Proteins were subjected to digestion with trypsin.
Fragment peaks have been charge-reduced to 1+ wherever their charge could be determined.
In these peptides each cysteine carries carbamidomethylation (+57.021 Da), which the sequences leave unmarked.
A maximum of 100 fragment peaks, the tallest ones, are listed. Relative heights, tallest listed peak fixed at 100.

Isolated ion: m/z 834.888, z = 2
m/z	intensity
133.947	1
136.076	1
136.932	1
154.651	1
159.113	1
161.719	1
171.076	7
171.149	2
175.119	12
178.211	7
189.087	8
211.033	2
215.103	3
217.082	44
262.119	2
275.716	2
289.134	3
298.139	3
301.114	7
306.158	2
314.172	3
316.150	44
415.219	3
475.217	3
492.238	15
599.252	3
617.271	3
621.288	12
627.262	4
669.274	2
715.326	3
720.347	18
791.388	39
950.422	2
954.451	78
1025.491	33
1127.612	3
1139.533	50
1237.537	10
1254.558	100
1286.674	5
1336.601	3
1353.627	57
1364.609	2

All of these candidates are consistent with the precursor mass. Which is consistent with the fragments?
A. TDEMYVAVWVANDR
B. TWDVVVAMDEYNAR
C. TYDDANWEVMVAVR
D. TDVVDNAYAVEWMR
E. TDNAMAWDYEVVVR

D
Matches among the b and y ions: 3 for A, 1 for B, 1 for C, 15 for D and 2 for E.

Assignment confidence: confident
Peak identities: Imm-Y (136.076), y1 (175.119), a2 (189.087), internal DV (215.103), b2 (217.082), y2-NH3 (289.134), b3-H2O (298.139), internal DNA (301.114), y2 (306.158), internal DVV (314.172), b3 (316.150), b4 (415.219), y3-NH3 (475.217), y3 (492.238), y4 (621.288), b6-NH3 (627.262), b7 (715.326), y5 (720.347), y6 (791.388), y7 (954.451), y8 (1025.491), y9 (1139.533), y10-NH3 (1237.537), y10 (1254.558), y11-NH3 (1336.601), y11 (1353.627)